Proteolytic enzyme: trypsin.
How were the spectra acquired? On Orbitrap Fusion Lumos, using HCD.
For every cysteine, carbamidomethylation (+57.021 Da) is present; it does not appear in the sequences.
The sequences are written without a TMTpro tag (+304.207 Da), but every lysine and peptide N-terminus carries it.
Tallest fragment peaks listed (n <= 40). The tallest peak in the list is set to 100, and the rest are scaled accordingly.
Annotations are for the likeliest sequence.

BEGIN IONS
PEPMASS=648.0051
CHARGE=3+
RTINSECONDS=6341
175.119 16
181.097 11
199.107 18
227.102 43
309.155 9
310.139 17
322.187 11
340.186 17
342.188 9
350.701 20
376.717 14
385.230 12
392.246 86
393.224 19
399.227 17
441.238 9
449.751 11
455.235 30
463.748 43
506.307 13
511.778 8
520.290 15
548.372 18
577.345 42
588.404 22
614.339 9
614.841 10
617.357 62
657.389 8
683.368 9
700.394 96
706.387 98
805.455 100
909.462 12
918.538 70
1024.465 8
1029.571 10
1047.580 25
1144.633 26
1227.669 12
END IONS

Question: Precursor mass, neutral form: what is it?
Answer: Evaluating 3 × (m/z − 1.00728) gives 1940.993 Da.

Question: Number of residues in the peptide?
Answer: A total of 14 residues.

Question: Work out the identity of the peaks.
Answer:
| m/z | ion |
|---|---|
| 805.455 | y7 |
| 706.387 | y6 |
| 700.394 | b4-98 |
| 392.246 | b1 |
| 918.538 | y8 |
| 617.357 | b3 |
| 227.102 | PE internal |
| 577.345 | y5 |
| 1144.633 | y10 |
| 1047.580 | y9 |
| 393.224 | y3 |
| 199.107 | PE-28 internal |
| 340.186 | PEL internal |
| 175.119 | y1 |
| 506.307 | y4 |
| 1227.669 | y11-98 |
| 322.187 | y2 |
| 1029.571 | y9-18 |
| 614.841 | y11-98(2+)+i |
| 614.339 | y11-98(2+) |
| 1024.465 | b6 |

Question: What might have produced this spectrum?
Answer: SPQT[Phospho]PELVEALAFR
Certainty: 0.99

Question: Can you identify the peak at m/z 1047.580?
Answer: At m/z 1047.580 the ion is y9, which denotes the last 9 residues (ELVEALAFR), charge 1+.